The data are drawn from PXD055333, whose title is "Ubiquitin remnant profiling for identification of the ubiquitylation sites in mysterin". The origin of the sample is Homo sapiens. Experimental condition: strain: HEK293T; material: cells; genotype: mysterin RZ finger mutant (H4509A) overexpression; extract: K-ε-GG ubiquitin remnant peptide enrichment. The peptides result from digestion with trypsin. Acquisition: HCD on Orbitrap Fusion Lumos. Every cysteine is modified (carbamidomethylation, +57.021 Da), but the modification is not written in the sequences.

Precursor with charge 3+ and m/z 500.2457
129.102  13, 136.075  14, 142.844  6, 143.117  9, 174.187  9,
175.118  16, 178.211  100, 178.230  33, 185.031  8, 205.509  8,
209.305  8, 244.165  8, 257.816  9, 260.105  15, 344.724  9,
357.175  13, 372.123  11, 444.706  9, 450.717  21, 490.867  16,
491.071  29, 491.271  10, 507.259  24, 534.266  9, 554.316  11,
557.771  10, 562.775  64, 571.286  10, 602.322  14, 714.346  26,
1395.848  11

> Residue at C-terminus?
It is arginine (R).

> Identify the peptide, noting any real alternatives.
EDLQLWCHK[GG]R
Reliability: 0.99

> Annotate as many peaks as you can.
y1 = 175.12, int DLQ = 357.18, y5^2 = 450.72, y6^2 = 507.26, y3 = 554.32, y7-NH3^2 = 562.78, y7^2 = 571.29, y4 = 714.35